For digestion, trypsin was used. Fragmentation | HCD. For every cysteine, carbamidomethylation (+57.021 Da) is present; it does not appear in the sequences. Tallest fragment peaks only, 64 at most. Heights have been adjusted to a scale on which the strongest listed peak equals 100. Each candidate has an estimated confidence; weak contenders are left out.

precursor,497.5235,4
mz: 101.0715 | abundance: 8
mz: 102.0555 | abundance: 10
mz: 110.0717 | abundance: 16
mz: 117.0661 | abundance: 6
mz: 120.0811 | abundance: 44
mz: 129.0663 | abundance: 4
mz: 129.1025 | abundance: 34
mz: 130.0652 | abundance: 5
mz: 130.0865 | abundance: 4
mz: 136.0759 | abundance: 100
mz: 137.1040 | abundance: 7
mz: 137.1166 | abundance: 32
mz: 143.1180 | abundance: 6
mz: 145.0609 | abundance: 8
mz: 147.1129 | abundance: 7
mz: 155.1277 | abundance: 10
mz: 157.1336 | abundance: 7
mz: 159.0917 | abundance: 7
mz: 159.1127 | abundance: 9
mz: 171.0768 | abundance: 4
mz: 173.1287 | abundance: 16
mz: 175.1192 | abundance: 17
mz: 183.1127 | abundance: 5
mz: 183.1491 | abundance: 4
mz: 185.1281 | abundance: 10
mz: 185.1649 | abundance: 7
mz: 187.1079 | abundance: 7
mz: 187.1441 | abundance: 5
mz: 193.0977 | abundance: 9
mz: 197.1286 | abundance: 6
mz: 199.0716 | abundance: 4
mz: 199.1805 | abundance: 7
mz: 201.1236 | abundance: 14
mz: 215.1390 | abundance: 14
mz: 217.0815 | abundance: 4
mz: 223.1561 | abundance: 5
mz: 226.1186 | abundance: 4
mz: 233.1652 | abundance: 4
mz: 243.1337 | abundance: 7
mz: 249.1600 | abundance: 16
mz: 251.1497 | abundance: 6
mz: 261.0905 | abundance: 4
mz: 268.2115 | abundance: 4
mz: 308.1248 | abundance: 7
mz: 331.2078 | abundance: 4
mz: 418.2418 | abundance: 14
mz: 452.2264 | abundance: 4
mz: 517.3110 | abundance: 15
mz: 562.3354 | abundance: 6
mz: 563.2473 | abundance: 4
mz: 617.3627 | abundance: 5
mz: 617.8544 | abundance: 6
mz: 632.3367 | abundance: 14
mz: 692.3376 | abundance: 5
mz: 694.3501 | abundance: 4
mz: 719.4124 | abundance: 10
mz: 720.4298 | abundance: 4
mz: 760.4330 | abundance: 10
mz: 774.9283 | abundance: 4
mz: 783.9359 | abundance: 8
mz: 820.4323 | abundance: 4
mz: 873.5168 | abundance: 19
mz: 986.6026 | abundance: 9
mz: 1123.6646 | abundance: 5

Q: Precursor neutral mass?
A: 1986.065 Da = 4 × (m/z − 1.00728).

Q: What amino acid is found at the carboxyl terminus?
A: That is arginine (R).

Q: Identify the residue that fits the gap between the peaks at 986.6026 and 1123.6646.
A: The difference is 137.0620, which corresponds to histidine (H), residue mass 137.0589.

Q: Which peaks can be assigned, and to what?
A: 175.1192 is y1 +R, 331.2078 is y3 +GV, 418.2418 is y4 +S, 517.3110 is y5 +V, 632.3367 is y6 +D, 760.4330 is y7 +K, 873.5168 is y8 +L, 986.6026 is y9 +I, 1123.6646 is y10 +H, 562.3354 is y10(2+), 719.4124 is y13(2+) +SVQ, 783.9359 is y14(2+) +E, 145.0609 is b2 +SG, 308.1248 is b3 +Y, 617.3627 is y11-H2O(2+), 617.8544 is y11-NH3(2+), 774.9283 is y14-H2O(2+), 117.0661 is a2, 159.1127 is int SV-CO, 187.1079 is int SV, 199.0716 is int ES-H2O, 215.1390 is int IE-CO, 217.0815 is int ES, 223.1561 is int HI-CO, 243.1337 is int IE, 251.1497 is int HI, 452.2264 is int SVQH, 101.0715 is Imm-Q, 102.0555 is Imm-E, 110.0717 is Imm-H, 136.0759 is Imm-Y

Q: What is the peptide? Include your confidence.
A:
- SGYIESVQHILKDVSGVR: 0.99

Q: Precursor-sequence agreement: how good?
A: With a calculated m/z of 497.5206, the error comes to +5.8 ppm.

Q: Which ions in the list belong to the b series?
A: b2 and b3.